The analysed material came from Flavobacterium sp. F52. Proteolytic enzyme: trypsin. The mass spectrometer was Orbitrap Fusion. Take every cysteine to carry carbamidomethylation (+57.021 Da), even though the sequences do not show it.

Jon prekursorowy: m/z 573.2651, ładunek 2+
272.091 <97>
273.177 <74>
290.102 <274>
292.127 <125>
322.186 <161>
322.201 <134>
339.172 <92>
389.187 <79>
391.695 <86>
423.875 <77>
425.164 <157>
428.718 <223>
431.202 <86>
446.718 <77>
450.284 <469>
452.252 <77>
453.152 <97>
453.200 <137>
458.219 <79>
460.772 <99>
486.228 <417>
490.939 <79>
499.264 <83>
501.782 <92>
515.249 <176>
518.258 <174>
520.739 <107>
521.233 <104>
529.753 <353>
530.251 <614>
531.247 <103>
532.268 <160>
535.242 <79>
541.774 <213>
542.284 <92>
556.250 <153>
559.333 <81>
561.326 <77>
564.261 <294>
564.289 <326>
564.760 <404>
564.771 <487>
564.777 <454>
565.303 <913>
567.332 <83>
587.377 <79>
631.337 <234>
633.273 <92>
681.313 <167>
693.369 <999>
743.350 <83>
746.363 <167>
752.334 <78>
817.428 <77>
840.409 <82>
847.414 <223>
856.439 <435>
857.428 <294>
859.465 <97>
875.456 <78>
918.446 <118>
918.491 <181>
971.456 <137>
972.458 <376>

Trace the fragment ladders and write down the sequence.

For the precursor at m/z 573.2651 in charge state 2+, the neutral mass is 1144.516 Da.

y series, reading in from the C-terminus, initial value water plus a proton (19.018):
y2 322.186: +303.168 = a gap consistent with F + R
y3 450.284: +128.098 = K
y4 565.303: +115.019 = D
y5 693.369: +128.066 = Q
y6 856.439: +163.070 = Y
y7 971.456: +115.017 = D
Whole peptide (MH+) minus the last y ion: 174.07 = tentatively S + S

From these steps alone: [174.07 Da]DYQDK[303.168 Da].

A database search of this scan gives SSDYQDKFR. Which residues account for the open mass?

- SS: calculated 174.064, observed 174.07
- FR: calculated 303.170, observed 303.168
Its calculated mass is 1144.515 Da, and the precursor gives 1144.516.

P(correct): 0.99
Labelled peaks:
322.186  y2
450.284  y3
565.303  y4
693.369  y5
856.439  y6
428.718  y6(2+)
971.456  y7
486.228  y7(2+)
529.753  y8(2+)
290.102  b3
520.739  y8-H2O(2+)
521.233  y8-NH3(2+)
272.091  b3-H2O
564.261  p-H2O(2+)
564.760  p-NH3(2+)
292.127  int(YQ)